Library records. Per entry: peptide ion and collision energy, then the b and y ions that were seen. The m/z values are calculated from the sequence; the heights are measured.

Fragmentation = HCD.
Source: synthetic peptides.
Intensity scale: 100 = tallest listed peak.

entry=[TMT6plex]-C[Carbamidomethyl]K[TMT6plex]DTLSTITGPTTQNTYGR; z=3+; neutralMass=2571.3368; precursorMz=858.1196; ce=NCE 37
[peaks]
	175.119[23] <y1>
	232.140[9] <y2>
	374.233[6] <b2(2+)>
	395.204[11] <y3>
	431.746[100] <b3(2+)>
	482.270[34] <b4(2+)>
	519.254[20] <y9(2+)>
	538.812[37] <b5(2+)>
	582.328[69] <b6(2+)>
	610.294[14] <y5>
	632.852[77] <b7(2+)>
	689.394[29] <b8(2+)>
	738.353[11] <y6>
	739.918[23] <b9(2+)>
	768.429[14] <b10(2+)>
	839.401[20] <y7>
	862.486[9] <b3>
	940.448[11] <y8>
	1037.501[34] <y9>
	1076.617[11] <b5>
	1094.522[51] <y10>
	1163.649[9] <b6>
	1195.570[54] <y11>
	1308.654[9] <y12>

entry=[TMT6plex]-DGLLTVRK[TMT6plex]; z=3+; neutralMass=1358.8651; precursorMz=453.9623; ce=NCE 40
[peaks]
	266.692[3] <y2(2+)>
	316.226[4] <y3(2+)>
	345.197[26] <b1>
	366.750[3] <y4(2+)>
	376.276[60] <y1>
	402.219[55] <b2>
	423.292[5] <y5(2+)>
	492.806[6] <b7(2+)>
	508.345[41] <y7(2+)>
	515.303[100] <b3>
	628.387[49] <b4>
	729.434[24] <b5>
	732.493[3] <y4>

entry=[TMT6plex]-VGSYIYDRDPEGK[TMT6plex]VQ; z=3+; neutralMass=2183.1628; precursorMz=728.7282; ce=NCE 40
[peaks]
	147.076[31] <y1>
	246.145[13] <y2>
	329.239[87] <b1>
	386.260[32] <b2>
	443.763[14] <y6(2+)>
	473.292[65] <b3>
	579.327[56] <y8(2+)>
	592.319[23] <b8(2+)>
	603.403[11] <y3>
	636.355[100] <b4>
	636.841[2] <y9(2+)>
	649.833[84] <b9(2+)>
	660.424[54] <y4>
	698.359[2] <b10(2+)>
	718.373[3] <y10(2+)>
	749.440[61] <b5>
	762.880[10] <b11(2+)>
	774.915[4] <y11(2+)>
	789.467[14] <y5>
	791.391[4] <b12(2+)>
	856.446[5] <y12(2+)>
	886.520[90] <y6>
	899.962[3] <y13(2+)>
	912.503[14] <b6>
	928.473[26] <y14(2+)>
	1001.547[18] <y7>
	1027.530[40] <b7>
	1157.648[3] <y8>
	1183.631[2] <b8>
	1272.675[2] <y9>
	1298.658[7] <b9>

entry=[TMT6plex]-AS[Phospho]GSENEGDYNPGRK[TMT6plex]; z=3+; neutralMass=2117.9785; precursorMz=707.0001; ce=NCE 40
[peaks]
	266.692[2] <y2(2+)>
	301.207[20] <b1>
	343.729[22] <y4(2+)>
	376.276[35] <y1>
	400.751[6] <y5(2+)>
	468.206[3] <b2>
	482.282[100] <y6(2+)>
	539.796[1] <y7(2+)>
	568.307[19] <y8(2+)>
	589.398[1] <y3>
	612.259[1] <b4>
	632.828[3] <y9(2+)>
	686.451[10] <y4>
	689.849[9] <y10(2+)>
	741.302[2] <b5>
	754.371[2] <y11(2+)>
	797.887[2] <y12(2+)>
	800.494[3] <y5>
	826.397[10] <y13(2+)>
	855.345[3] <b6>
	963.557[6] <y6>
	1135.606[3] <y8>
	1156.436[3] <b9>

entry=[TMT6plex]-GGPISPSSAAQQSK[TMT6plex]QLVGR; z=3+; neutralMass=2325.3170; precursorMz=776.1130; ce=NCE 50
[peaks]
	175.119[32] <y1>
	232.140[16] <y2>
	287.192[35] <b1>
	331.209[11] <y3>
	344.213[100] <b2>
	441.266[24] <b3>
	444.293[11] <y4>
	554.350[69] <b4>
	572.352[9] <y5>
	572.854[1] <y8(2+)>
	641.382[74] <b5>
	825.467[8] <b7>
	843.478[3] <y14(2+)>
	912.499[9] <b8>
	929.609[3] <y6>
	943.536[1] <y16(2+)>
	983.536[7] <b9>
	1016.641[5] <y7>
	1054.573[5] <b10>
	1144.700[3] <y8>
	1182.632[2] <b11>
	1272.759[3] <y9>
	1343.796[2] <y10>
	1501.865[2] <y12>
	1685.950[2] <y14>
	1772.982[1] <y15>

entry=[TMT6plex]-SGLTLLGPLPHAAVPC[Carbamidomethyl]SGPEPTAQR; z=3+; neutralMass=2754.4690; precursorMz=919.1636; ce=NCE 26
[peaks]
	175.119[2] <y1>
	572.315[6] <y5>
	588.355[1] <b4>
	600.277[6] <y11(2+)>
	658.400[21] <b11(2+)>
	693.919[26] <b12(2+)>
	701.440[3] <b5>
	729.438[58] <b13(2+)>
	778.972[100] <b14(2+)>
	798.410[2] <y7>
	814.524[6] <b6>
	837.904[18] <y16(2+)>
	855.432[3] <y8>
	871.545[8] <b7>
	907.513[3] <b16(2+)>
	942.464[2] <y9>
	942.973[2] <y18(2+)>
	971.484[3] <y19(2+)>
	979.540[2] <b18(2+)>
	1081.682[16] <b9>
	1092.588[4] <b20(2+)>
	1102.495[1] <y10>
	1199.547[63] <y11>
	1298.616[6] <y12>
	1369.653[8] <y13>
	1440.690[5] <y14>
	1556.936[1] <b14>
	1577.749[1] <y15>
	1674.802[2] <y16>

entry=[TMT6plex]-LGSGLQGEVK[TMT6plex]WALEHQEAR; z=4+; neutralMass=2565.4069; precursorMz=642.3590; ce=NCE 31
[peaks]
	175.119[9] <y1>
	246.156[36] <y2>
	320.662[34] <y5(2+)>
	343.254[5] <b1>
	375.199[11] <y3>
	385.183[7] <y6(2+)>
	400.276[2] <b2>
	441.725[12] <y7(2+)>
	477.244[4] <y8(2+)>
	487.308[6] <b3>
	499.611[3] <y10(3+)>
	503.257[29] <y4>
	532.633[5] <y11(3+)>
	544.329[100] <b4>
	570.283[5] <y9(2+)>
	575.648[2] <y12(3+)>
	594.655[7] <y13(3+)>
	637.341[8] <y14(3+)>
	640.316[41] <y5>
	657.413[74] <b5>
	675.036[1] <y15(3+)>
	688.726[6] <b15(3+)>
	714.435[54] <b10(2+)>
	731.412[5] <b16(3+)>
	742.061[2] <y18(3+)>
	748.912[29] <y10(2+)>
	769.359[31] <y6>
	774.427[12] <b17(3+)>
	785.472[18] <b6>
	798.106[3] <b18(3+)>
	798.446[28] <y11(2+)>
	807.474[10] <b11(2+)>
	842.493[9] <b7>
	842.993[22] <b12(2+)>
	862.968[11] <y12(2+)>
	882.443[43] <y7>
	891.478[62] <y13(2+)>
	899.535[10] <b13(2+)>
	953.480[20] <y8>
	955.508[22] <y14(2+)>
	964.056[18] <b14(2+)>
	971.536[14] <b8>
	1070.604[2] <b9>
	1139.559[13] <y9>

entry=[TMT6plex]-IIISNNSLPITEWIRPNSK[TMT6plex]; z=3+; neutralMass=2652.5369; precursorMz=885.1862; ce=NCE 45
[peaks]
	343.254[100] <b1>
	376.276[26] <y1>
	456.338[67] <b2>
	463.308[8] <y2>
	472.298[2] <y6(2+)>
	565.338[5] <y7(2+)>
	569.422[31] <b3>
	577.351[7] <y3>
	674.403[51] <y4>
	770.497[17] <b5>
	785.451[6] <y11(2+)>
	830.505[5] <y5>
	884.540[13] <b6>
	943.589[7] <y6>
	971.572[13] <b7>
	1084.656[4] <b8>
	1129.668[8] <y7>
	1258.711[3] <y8>
	1359.758[3] <y9>
	1472.842[2] <y10>
	1569.895[15] <y11>